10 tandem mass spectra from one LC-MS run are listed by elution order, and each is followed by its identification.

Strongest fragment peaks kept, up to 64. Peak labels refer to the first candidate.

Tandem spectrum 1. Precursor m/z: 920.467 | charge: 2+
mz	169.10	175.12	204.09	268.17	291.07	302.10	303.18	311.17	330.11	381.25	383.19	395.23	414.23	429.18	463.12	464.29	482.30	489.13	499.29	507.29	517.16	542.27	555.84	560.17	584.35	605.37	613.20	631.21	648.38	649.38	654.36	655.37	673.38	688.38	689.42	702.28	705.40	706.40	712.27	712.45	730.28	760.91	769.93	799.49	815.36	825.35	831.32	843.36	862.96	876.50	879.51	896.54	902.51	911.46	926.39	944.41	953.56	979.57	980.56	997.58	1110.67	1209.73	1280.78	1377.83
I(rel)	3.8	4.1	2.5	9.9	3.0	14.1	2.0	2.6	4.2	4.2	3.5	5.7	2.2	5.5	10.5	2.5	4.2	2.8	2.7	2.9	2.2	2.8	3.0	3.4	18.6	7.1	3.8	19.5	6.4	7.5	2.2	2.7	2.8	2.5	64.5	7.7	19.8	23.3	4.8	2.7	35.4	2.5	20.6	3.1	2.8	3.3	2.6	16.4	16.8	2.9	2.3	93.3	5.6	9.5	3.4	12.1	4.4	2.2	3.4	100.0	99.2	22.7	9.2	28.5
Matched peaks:
ion	m/z
y1+	175.12
y2+	303.18
y5+	584.35
y6+	712.45
y7+	799.49
y8+	896.54
y9+	997.58
y9++	499.29
y10+	1110.67
y10++	555.84
y11+	1209.73
y11++	605.37
y12+	1280.78
y13+	1377.83
y13++	689.42
y14++	769.93
y16++	862.96
b3+	302.10
b4+	463.12
b5+	560.17
b6+	631.21
b7+	730.28
b8+	843.36
b9+	944.41
y8-NH3+	879.51
y9-H2O+	979.57
y9-NH3+	980.56
y14-H2O++	760.91
b6-H2O+	613.20
b7-H2O+	712.27
b8-H2O+	825.35
b9-H2O+	926.39
a7+	702.28
a8+	815.36
parent-H2O++	911.46
int PA	169.10
int PAV	268.17
int EC[+58.0055]	291.07
int C[+58.0055]PA	330.11
int PAVI	381.25
int TPSK	414.23
int C[+58.0055]PAV	429.18
int PAVIT	482.30
Possible peptides:
* DGEC[+58.0055]PAVITPSKPLAQR (strong)

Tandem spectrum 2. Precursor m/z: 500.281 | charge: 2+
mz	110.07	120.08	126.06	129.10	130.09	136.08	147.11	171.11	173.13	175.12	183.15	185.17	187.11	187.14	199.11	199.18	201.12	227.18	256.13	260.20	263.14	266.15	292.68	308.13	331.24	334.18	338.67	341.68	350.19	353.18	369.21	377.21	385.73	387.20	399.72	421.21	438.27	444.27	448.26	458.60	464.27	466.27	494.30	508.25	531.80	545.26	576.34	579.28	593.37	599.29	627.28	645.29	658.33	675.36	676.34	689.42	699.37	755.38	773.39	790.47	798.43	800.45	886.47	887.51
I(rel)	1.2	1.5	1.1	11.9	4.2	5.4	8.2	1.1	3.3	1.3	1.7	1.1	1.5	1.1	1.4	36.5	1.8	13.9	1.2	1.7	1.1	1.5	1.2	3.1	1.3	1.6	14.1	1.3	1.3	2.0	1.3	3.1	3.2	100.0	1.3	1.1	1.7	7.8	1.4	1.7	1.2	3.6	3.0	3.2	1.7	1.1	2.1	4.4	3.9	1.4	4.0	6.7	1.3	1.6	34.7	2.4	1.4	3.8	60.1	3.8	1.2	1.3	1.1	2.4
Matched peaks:
ion	m/z
y1+	147.11
y2+	308.13
y3+	421.21
y4+	508.25
y5+	579.28
y6+	676.34
y6++	338.67
y7+	773.39
y7++	387.20
y8+	886.47
b2+	227.18
y1-H2O+	129.10
y1-NH3+	130.09
y6-H2O+	658.33
y7-H2O+	755.38
a2+	199.18
int SL-CO	173.13
int SL	201.12
int PAS	256.13
int PPA	266.15
int PPAS	353.18
int PASL	369.21
int PPASL	466.27
int PPASLC[+58.0055]	627.28
Possible peptides:
* ILPPASLC[+58.0055]K (strong)

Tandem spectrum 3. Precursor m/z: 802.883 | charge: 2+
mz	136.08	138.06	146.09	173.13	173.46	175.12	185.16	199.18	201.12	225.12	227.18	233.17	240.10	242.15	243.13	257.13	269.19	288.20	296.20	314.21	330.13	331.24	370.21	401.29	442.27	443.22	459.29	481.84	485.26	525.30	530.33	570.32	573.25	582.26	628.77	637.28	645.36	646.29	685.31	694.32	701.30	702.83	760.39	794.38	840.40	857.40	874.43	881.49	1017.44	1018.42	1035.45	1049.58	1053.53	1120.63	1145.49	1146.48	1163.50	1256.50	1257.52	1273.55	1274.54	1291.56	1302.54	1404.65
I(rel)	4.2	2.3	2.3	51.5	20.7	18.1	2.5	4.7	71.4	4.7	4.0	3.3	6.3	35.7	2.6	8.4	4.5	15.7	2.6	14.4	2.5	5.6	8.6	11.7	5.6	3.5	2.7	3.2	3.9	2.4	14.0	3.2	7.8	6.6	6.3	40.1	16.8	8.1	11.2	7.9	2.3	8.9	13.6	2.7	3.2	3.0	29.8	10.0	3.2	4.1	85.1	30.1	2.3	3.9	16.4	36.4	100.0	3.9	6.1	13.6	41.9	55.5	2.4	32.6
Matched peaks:
ion	m/z
y1+	175.12
y2+	288.20
y3+	401.29
y4+	530.33
y5+	645.36
y6+	760.39
y7+	874.43
y8+	1035.45
y9+	1163.50
y9++	582.26
y10+	1291.56
y10++	646.29
y11+	1404.65
y11++	702.83
b2+	201.12
b3+	314.21
b4+	442.27
b5+	570.32
y7-NH3+	857.40
y8-H2O+	1017.44
y8-NH3+	1018.42
y9-H2O+	1145.49
y9-NH3+	1146.48
y9-H2O++	573.25
y10-H2O+	1273.55
y10-NH3+	1274.54
y10-H2O++	637.28
y11-NH3++	694.32
b3-H2O+	296.20
a2+	173.13
parent-NH3++	794.38
int IL-CO	199.18
int EI-H2O	225.12
int IL	227.18
int IQ	242.15
int EI	243.13
int QQ	257.13
int IQQ	370.21
Possible peptides:
* TVIQQC[+58.0055]NDDEILR (strong)

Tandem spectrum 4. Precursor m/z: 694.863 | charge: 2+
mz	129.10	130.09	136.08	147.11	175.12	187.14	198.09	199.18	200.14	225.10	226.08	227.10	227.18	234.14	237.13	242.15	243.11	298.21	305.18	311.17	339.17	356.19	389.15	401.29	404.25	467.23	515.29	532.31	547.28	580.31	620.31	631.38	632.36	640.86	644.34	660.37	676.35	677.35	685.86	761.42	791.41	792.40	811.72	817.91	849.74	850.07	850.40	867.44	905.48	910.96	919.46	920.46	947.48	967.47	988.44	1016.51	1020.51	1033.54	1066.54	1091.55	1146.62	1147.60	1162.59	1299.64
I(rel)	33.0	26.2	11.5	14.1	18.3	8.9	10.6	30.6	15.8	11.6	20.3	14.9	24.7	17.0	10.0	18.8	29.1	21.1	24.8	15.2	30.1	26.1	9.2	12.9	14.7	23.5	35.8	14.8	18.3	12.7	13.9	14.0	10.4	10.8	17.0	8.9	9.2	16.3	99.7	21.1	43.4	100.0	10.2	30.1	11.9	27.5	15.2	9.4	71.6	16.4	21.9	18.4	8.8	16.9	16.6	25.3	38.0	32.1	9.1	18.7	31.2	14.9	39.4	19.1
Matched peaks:
ion	m/z
y1+	147.11
y2+	234.14
y3+	305.18
y4+	404.25
y5+	532.31
y6+	631.38
y7+	792.40
y8+	905.48
y9+	1033.54
y10+	1146.62
b2+	243.11
b3+	356.19
y1-H2O+	129.10
y1-NH3+	130.09
y9-NH3+	1016.51
b2-H2O+	225.10
b2-NH3+	226.08
b3-NH3+	339.17
b4-NH3+	467.23
b5-NH3+	580.31
b8-H2O+	967.47
b9-H2O+	1066.54
parent-H2O++	685.86
int LQ	242.15
int C[+58.0055]VQ	389.15
Possible peptides:
* QNLQIC[+58.0055]VQVASK (strong)

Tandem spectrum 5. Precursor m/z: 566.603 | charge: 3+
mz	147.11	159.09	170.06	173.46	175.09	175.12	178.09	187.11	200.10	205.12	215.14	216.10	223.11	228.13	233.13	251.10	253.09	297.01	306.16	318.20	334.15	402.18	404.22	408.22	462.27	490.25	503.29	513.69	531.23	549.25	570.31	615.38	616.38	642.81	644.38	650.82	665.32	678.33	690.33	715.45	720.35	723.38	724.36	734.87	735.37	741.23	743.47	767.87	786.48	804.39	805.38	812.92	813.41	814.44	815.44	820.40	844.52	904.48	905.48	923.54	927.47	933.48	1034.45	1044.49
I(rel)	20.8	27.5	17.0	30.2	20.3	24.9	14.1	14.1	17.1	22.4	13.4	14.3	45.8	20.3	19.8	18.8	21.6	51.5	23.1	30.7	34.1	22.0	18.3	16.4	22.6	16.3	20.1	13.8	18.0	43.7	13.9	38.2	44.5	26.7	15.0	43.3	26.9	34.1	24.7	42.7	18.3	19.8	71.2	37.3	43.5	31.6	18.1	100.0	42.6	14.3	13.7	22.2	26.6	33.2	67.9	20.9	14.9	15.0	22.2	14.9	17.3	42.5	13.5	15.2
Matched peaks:
ion	m/z
y1+	175.12
y3+	404.22
y4+	503.29
y5+	616.38
y6+	715.45
y7+	786.48
y8+	923.54
y8++	462.27
y10++	570.31
y11++	650.82
y12++	724.36
y13++	767.87
b2+	251.10
a2+	223.11
Possible peptides:
* YSFC[+58.0055]TDHAVLVQTR (strong)

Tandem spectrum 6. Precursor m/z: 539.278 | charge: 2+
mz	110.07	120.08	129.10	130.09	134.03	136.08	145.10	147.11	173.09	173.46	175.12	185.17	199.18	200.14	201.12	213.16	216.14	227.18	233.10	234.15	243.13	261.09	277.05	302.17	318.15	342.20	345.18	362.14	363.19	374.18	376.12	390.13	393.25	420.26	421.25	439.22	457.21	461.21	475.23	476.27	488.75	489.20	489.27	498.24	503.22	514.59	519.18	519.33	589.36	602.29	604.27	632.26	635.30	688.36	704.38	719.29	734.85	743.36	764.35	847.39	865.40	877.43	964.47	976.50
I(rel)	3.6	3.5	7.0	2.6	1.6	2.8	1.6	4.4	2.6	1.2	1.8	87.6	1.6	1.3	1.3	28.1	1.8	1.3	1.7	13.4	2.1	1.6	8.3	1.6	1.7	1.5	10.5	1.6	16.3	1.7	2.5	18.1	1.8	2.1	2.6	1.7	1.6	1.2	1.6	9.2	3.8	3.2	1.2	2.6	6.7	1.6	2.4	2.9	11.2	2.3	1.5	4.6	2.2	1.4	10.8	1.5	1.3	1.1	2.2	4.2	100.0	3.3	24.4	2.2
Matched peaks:
ion	m/z
y1+	147.11
y2+	234.15
y3+	363.19
y4+	476.27
y5+	589.36
y6+	704.38
y7+	865.40
y8+	964.47
b2+	213.16
b3+	374.18
b4+	489.20
b5+	602.29
y1-H2O+	129.10
y1-NH3+	130.09
y2-H2O+	216.14
y3-H2O+	345.18
y7-H2O+	847.39
a2+	185.17
a4+	461.21
int LI-CO	199.18
int LI	227.18
int VC[+58.0055]-CO	233.10
int IE	243.13
int VC[+58.0055]	261.09
int C[+58.0055]D	277.05
int DLI	342.20
int VC[+58.0055]D	376.12
int C[+58.0055]DL	390.13
int C[+58.0055]DLI	503.22
Possible peptides:
* IVC[+58.0055]DLIESK (strong)

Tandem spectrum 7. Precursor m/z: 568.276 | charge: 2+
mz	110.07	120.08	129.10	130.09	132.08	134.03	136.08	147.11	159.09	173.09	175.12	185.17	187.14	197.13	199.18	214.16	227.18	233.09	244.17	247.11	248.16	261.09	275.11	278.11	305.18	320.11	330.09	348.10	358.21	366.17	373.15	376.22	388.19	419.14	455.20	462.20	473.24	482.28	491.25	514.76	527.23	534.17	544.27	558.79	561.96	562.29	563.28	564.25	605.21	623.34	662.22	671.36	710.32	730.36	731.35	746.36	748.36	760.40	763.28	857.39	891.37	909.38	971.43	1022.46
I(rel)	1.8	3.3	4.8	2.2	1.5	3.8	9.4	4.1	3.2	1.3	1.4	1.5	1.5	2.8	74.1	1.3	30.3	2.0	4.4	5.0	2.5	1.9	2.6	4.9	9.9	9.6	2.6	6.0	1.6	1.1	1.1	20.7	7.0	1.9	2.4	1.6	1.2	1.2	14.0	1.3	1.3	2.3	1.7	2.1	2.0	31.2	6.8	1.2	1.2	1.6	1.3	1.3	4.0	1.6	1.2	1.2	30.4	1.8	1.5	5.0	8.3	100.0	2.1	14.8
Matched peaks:
ion	m/z
y1+	147.11
y2+	248.16
y3+	305.18
y4+	376.22
y5+	491.25
y6+	562.29
y7+	748.36
y8+	909.38
y8++	455.20
y9+	1022.46
b2+	227.18
b3+	388.19
y1-H2O+	129.10
y1-NH3+	130.09
y4-H2O+	358.21
y5-H2O+	473.24
y6-H2O+	544.27
y7-H2O+	730.36
y7-NH3++	366.17
y8-H2O+	891.37
b9-H2O+	971.43
a2+	199.18
int LC[+58.0055]-CO	247.11
int LC[+58.0055]	275.11
int C[+58.0055]W-CO	320.11
int C[+58.0055]W	348.10
int WAD	373.15
int C[+58.0055]WA	419.14
int C[+58.0055]WAD	534.17
W immonium	159.09
Possible peptides:
* LLC[+58.0055]WADAGTK (strong)

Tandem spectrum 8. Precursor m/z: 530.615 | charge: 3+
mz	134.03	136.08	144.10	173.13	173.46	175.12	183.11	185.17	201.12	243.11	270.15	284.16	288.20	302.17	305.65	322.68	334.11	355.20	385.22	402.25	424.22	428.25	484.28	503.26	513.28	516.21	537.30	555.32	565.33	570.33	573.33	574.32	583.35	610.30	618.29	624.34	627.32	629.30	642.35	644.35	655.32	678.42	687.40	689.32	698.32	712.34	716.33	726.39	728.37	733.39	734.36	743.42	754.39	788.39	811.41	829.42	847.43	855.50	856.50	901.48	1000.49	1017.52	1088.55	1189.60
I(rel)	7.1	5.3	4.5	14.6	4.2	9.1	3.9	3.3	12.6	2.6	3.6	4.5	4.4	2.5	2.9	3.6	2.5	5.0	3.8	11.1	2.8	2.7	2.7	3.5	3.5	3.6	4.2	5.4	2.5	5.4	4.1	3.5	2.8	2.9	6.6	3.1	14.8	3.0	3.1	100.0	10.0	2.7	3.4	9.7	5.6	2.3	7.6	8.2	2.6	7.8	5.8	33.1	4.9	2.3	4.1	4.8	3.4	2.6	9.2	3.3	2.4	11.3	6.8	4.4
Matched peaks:
ion	m/z
y1+	175.12
y2+	288.20
y3+	402.25
y5+	644.35
y5++	322.68
y6+	743.42
y7+	856.50
y8+	1017.52
y9+	1088.55
y10+	1189.60
b2+	201.12
b6+	573.33
b8+	847.43
y4-NH3+	513.28
y5-NH3+	627.32
y6-NH3+	726.39
y8-NH3+	1000.49
b2-H2O+	183.11
b3-H2O+	270.15
b5-H2O+	484.28
b6-H2O+	555.32
b7-H2O+	716.33
b8-H2O+	829.42
a2+	173.13
int NQ	243.11
int TSL-H2O	284.16
int TSL	302.17
int TAC[+58.0055]	334.11
Possible peptides:
* VTSLTAC[+58.0055]LVNQNLR (strong)

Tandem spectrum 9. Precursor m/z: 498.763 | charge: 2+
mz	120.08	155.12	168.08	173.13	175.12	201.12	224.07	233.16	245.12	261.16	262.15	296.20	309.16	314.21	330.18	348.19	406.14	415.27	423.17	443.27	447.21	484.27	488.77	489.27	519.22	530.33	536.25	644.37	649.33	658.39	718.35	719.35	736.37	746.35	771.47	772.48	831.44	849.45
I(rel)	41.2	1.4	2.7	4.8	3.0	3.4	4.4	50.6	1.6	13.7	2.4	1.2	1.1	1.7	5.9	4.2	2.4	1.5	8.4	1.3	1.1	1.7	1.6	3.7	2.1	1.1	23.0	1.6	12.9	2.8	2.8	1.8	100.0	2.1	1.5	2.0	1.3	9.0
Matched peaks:
ion	m/z
y1+	175.12
y2+	262.15
y3+	423.17
y4+	536.25
y5+	649.33
y6+	736.37
y7+	849.45
b2+	261.16
b3+	348.19
y2-NH3+	245.12
y3-NH3+	406.14
y4-NH3+	519.22
y6-H2O+	718.35
y7-H2O+	831.44
b3-H2O+	330.18
b4-H2O+	443.27
a2+	233.16
int LS-CO	173.13
int LS	201.12
int LSI-H2O	296.20
int LSI	314.21
F immonium	120.08
y6-H2O+ 13C	719.35
Possible peptides:
* FLSILC[+58.0055]SR (strong)

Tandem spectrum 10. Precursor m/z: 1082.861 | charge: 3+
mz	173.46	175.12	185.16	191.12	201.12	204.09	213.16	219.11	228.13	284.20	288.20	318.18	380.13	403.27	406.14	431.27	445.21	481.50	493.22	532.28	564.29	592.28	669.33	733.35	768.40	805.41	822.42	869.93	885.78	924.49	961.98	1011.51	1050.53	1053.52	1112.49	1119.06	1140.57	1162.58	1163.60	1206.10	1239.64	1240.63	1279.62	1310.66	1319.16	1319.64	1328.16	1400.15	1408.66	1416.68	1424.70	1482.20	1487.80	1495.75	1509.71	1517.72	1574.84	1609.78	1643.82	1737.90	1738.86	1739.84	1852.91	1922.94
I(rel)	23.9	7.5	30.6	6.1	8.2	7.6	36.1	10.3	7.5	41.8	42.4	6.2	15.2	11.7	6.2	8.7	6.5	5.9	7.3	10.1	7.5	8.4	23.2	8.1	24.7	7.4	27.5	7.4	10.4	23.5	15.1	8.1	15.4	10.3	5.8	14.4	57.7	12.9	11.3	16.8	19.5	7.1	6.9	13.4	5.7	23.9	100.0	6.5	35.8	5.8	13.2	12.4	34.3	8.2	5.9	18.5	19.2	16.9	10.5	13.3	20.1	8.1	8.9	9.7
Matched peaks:
ion	m/z
y1+	175.12
y2+	288.20
y4+	532.28
y5+	669.33
y6+	768.40
y8+	924.49
y9+	1053.52
y10+	1140.57
y11+	1239.64
y12+	1310.66
y13+	1424.70
y14+	1495.75
y15+	1609.78
y15++	805.41
y16+	1738.86
y16++	869.93
y18+	1922.94
y18++	961.98
y19++	1011.51
y21++	1119.06
y22++	1162.58
y23++	1206.10
y24++	1279.62
y25++	1328.16
y26++	1408.66
y27++	1482.20
y28++	1517.72
b2+	213.16
b3+	284.20
b4+	431.27
b5+	592.28
y25-H2O++	1319.16
y25-NH3++	1319.64
y26-NH3++	1400.15
a2+	185.16
a4+	403.27
a5+	564.29
int AF-CO	191.12
int AF	219.11
int QV	228.13
int VAF	318.18
int AFC[+58.0055]	380.13
int FC[+58.0055]P	406.14
y11+ 13C	1240.63
y16+ 13C	1739.84
Possible peptides:
* LVAFC[+58.0055]PFSSSQVALENANAVSEGVVHEDLR (strong)
Probable co-eluting peptide: TVVQYSPNLIFSGIEEIQK, charge 2, m/z 1083.08; its peaks: b2+ 201.12, y9+ 1050.53, y13+ 1487.80, y14+ 1574.84, y15+ 1737.90

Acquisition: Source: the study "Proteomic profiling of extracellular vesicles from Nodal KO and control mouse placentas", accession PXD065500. The sample was prepared from Mus musculus. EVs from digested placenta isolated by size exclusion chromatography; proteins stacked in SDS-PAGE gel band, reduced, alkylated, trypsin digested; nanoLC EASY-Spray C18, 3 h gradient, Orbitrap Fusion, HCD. Conditions of this sample: material: placental extracellular vesicles; time: embryonic day 10.5; extract: size exclusion chromatography EVs, gel band. The digestion used trypsin. The mass spectrometer was Orbitrap Fusion.